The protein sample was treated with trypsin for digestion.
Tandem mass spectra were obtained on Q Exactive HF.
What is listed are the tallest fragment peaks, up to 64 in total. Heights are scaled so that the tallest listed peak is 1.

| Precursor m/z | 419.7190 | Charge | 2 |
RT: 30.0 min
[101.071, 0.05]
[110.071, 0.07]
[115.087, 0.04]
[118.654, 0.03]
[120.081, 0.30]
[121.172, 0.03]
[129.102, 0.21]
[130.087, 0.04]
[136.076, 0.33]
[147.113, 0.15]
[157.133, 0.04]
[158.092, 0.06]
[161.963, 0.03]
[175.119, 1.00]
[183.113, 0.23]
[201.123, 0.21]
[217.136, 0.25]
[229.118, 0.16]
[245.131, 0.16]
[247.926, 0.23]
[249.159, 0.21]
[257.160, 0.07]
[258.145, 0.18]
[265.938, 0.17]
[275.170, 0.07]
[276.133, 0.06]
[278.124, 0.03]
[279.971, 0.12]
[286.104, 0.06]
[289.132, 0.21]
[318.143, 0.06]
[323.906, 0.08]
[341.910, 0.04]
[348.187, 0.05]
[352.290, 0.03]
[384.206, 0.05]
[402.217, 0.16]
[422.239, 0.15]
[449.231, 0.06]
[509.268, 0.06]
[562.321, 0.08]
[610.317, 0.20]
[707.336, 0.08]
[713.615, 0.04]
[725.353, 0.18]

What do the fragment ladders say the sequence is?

The precursor at m/z 419.7190 with charge 2+ has a neutral mass of 837.423 Da.

y ladder as read from the C-terminus, with water plus a proton (19.018) as the base:
y1 147.113: +128.095 = K
y2 275.170: +128.057 = Q
y3 422.239: +147.069 = F
y4 509.268: +87.029 = S
y5 610.317: +101.049 = T
y6 725.353: +115.036 = D
Gap from the last y ion to MH+: 113.08 = L/I

Match = LDTSFQK, mass (calc.) = 837.423 Da. The steps do not tell L from I, so the letters chosen there are not shown by the ladders.

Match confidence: high
Marked peaks: 147.11 -> y(1), 275.17 -> y(2), 422.24 -> y(3), 509.27 -> y(4), 610.32 -> y(5), 725.35 -> y(6), 229.12 -> b(2), 129.10 -> y(1)-H2O, 130.09 -> y(1)-NH3, 257.16 -> y(2)-H2O, 258.15 -> y(2)-NH3, 707.34 -> y(6)-H2O, 201.12 -> a(2), 101.07 -> imm Q, 120.08 -> imm F